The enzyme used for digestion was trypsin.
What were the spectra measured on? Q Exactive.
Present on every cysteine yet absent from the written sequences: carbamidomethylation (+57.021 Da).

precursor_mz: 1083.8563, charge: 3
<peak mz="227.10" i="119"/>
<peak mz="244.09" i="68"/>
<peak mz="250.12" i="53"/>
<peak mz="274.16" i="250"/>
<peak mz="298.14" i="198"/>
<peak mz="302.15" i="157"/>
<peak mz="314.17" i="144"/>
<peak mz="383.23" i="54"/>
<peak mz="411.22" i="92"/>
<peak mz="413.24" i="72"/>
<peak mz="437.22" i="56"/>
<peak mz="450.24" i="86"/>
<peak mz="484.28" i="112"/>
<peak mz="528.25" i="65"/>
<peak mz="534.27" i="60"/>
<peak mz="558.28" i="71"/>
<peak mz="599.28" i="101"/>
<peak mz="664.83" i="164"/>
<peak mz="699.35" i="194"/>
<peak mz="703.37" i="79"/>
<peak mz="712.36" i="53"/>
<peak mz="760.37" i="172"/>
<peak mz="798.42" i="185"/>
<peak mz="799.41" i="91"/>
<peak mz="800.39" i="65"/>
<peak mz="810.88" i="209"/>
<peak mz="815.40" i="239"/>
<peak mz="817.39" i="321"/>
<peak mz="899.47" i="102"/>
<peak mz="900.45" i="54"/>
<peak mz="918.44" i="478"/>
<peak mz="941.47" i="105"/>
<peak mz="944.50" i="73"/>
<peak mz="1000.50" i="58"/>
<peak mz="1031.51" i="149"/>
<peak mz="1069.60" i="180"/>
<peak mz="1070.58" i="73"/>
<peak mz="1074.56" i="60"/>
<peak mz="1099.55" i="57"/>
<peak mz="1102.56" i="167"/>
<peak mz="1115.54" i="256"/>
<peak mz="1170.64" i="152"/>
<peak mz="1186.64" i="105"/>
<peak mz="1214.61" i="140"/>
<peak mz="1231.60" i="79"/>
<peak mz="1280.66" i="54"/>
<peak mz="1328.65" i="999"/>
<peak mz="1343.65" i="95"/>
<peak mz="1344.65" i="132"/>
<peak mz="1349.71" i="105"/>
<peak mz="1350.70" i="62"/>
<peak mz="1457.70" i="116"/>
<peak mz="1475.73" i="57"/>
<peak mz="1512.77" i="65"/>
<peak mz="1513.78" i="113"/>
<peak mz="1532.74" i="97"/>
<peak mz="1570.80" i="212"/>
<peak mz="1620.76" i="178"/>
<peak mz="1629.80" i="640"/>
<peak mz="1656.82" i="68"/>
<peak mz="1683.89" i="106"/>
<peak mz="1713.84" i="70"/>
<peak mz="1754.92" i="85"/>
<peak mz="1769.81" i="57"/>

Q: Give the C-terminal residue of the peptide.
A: It is arginine (R).

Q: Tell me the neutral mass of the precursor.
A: From (m/z − 1.00728) × 3 we get 3248.547 Da.

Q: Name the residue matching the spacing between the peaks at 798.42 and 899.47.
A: A difference of 101.05 is observed; it matches threonine (T), residue mass 101.05.

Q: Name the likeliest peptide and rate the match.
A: VPGGQLM[Oxidation]VTTDVENYPGFPEAITGPELMDR
Confidence: 95%

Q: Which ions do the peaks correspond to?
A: 227.10 [PE internal]; 244.09 [EN internal]; 298.14 [PEA internal]; 302.15 [PGF internal]; 314.17 [EAI internal]; 411.22 [PEAI internal]; 528.25 [PGFPE internal]; 534.27 [y4+]; 599.28 [PGFPEA internal]; 664.83 [y12++]; 699.35 [b7+]; 760.37 [y6+]; 798.42 [b8+]; 815.40 [y15++]; 817.39 [y7+]; 899.47 [b9+]; 918.44 [y8+]; 1031.51 [y9+]; 1102.56 [y10+]; 1115.54 [b11+]; 1214.61 [b12+]; 1231.60 [y11+]; 1328.65 [y12+]; 1343.65 [b13+]; 1344.65 [b13+ M+1]; 1457.70 [b14+]; 1475.73 [y13+]; 1532.74 [y14+]; 1620.76 [b15+]; 1629.80 [y15+]

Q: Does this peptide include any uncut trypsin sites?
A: Missed sites: 0.

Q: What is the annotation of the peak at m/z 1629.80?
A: Assignment for m/z 1629.80: y15+, i.e. the last 15 residues (PGFPEAITGPELMDR), charge 1+.

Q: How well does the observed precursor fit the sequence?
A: Error +3.1 ppm vs. calculated m/z 1083.8529.

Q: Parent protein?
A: Thioredoxin reductase (trxB, Q1DAY1), residues 47 to 76.